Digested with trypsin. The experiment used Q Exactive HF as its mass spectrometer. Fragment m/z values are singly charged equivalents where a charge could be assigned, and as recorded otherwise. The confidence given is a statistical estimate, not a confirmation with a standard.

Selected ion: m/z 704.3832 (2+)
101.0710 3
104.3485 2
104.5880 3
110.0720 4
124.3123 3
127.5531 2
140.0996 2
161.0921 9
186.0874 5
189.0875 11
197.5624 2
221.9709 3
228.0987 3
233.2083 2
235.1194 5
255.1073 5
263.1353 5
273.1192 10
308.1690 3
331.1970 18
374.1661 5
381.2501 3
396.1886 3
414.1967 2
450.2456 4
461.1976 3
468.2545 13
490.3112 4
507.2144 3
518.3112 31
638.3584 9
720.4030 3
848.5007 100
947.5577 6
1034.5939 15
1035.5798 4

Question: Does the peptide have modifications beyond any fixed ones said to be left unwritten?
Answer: Nope.

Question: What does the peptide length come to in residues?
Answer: The peptide has 14 residues.

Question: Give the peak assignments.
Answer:
331.1970  y3
468.2545  y4
638.3584  y6
848.5007  y8
947.5577  y9
1034.5939  y10
189.0875  b2
374.1661  b4
461.1976  b5
450.2456  y4-H2O
228.0987  b3-H2O
161.0921  a2
186.0874  GQ internal
235.1194  HP internal
255.1073  SGQ-H2O internal
273.1192  SGQ internal
308.1690  GIH internal
381.2501  PIGI internal
101.0710  Q immonium
110.0720  H immonium

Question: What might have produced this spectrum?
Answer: TSGQSVPIGIHPSK (confidence 99%)

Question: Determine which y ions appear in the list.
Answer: y3, y4, y6, y8, y9 and y10.